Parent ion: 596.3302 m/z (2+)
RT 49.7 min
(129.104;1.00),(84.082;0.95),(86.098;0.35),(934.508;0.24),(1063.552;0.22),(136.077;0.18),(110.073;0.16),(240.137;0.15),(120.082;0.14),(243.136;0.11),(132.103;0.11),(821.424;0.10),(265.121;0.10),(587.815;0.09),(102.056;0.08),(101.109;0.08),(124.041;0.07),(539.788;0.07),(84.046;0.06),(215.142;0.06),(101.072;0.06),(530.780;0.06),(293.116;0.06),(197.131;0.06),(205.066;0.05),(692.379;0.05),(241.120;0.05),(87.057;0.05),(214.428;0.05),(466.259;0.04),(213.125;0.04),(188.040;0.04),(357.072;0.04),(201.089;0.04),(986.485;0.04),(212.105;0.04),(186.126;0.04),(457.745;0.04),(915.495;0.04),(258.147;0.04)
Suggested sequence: KEIERFQEI
ID confidence: 99%
Modified residues: none
Calculated monoisotopic mass: 1190.6295 Da
Share of listed intensity explained: 58%
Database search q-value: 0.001
Taxon: Homo sapiens
Measured neutral mass: 1190.646 Da
Interpreted peaks:
| m/z | ion |
|---|---|
| 84.082 | imm(K-NH3) |
| 86.098 | imm(L/I) |
| 934.508 | y7 |
| 1063.552 | y8 |
| 240.137 | b2-H2O |
| 120.082 | imm(F) |
| 243.136 | y2-H2O |
| 132.103 | y1 |
| 821.424 | y6 |
| 587.815 | precursor-NH3^2 |
| 102.056 | imm(E) |
| 101.109 | a1 |
| 84.046 | imm(E-H2O) |
| 101.072 | imm(Q) |
| 530.780 | b8^2 |
| 692.379 | y5 |
| 241.120 | b2-NH3 |
| 466.259 | b7^2 |
| 457.745 | b7-NH3^2 |
| 258.147 | b2 |

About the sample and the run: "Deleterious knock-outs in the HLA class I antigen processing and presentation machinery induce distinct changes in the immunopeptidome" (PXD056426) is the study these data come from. Sample from Homo sapiens. These peptides were analyzed without prior protease digestion. Precursors were fragmented using HCD; instrument: Q Exactive HF.